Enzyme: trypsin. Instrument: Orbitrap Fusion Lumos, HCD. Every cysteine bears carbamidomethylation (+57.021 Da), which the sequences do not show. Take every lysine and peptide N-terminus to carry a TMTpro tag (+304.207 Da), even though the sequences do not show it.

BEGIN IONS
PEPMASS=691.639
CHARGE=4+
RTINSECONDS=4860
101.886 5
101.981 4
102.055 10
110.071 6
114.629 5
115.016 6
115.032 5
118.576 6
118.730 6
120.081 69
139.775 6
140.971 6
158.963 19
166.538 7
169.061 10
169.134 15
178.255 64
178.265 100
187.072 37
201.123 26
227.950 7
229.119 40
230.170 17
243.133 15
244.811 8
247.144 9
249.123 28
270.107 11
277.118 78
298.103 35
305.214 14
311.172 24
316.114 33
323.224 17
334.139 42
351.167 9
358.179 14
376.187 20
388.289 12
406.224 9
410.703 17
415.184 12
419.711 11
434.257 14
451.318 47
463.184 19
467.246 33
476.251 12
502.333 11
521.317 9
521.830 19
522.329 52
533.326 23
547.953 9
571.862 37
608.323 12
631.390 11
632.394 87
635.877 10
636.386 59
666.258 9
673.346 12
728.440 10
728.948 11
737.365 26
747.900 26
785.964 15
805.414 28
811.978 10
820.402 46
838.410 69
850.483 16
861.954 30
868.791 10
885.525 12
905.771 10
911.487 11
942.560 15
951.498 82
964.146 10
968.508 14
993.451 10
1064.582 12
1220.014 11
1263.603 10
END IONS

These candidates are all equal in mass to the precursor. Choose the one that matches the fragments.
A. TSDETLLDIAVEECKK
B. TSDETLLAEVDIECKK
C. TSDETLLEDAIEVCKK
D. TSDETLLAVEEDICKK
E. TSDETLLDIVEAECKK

C. How many b and y ions does each candidate match? 8 for A, 8 for B, 12 for C, 9 for D and 8 for E.

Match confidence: 99%
Ion assignments: 451.32 = y1 +K, 522.33 = y3^2 +CK, 571.86 = y4^2 +V, 636.39 = y5^2 +E, 728.44 = y7^2 +AI, 785.96 = y8^2 +D, 850.48 = y9^2 +E, 608.32 = b3 +TSD, 737.37 = b4 +E, 838.41 = b5 +T, 951.50 = b6 +L, 1064.58 = b7 +L, 820.40 = b5-H2O, 298.10 = int(EDA-H2O), 316.11 = int(EDA), 102.06 = immonium E, 305.21 = tag ion, 728.95 = y7^2+i